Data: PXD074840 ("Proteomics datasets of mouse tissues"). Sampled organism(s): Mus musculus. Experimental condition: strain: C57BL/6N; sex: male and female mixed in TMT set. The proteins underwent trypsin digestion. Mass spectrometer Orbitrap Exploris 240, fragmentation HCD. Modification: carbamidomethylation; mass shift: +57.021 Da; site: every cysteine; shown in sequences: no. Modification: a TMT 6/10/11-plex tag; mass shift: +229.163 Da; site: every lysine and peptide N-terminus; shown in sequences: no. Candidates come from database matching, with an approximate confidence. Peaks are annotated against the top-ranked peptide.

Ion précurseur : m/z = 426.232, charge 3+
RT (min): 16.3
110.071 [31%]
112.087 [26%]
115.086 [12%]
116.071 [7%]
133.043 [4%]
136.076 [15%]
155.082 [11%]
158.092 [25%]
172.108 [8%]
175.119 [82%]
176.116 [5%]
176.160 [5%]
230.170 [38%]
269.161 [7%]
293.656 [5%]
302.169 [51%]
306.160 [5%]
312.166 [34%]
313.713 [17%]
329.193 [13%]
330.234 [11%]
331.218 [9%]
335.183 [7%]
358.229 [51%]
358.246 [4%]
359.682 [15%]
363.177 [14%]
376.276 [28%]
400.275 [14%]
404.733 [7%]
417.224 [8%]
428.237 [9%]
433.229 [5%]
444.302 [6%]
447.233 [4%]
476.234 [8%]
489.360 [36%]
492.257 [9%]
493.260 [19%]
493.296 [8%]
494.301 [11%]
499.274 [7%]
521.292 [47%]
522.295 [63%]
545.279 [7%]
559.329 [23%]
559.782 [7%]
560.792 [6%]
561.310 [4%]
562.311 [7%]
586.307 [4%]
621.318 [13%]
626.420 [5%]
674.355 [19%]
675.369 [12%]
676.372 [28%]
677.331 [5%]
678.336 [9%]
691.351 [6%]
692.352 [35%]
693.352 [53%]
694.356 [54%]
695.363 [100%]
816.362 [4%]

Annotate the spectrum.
{"imm R-NH3": 112.087, "y1-NH3": 158.092, "y1": 175.119, "cleaved tag": 230.170, "y5-NH3 2+": 293.656, "y5 2+": 302.169, "b1": 331.218, "y6 2+": 359.682, "y3-NH3": 428.237, "b2": 444.302, "y4-NH3": 499.274, "b3": 559.329, "y5-NH3": 586.307, "b4": 674.355, "y7-NH3": 816.362}

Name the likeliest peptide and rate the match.
TLDDSANRR
P(correct): 0.99
Alternatives: -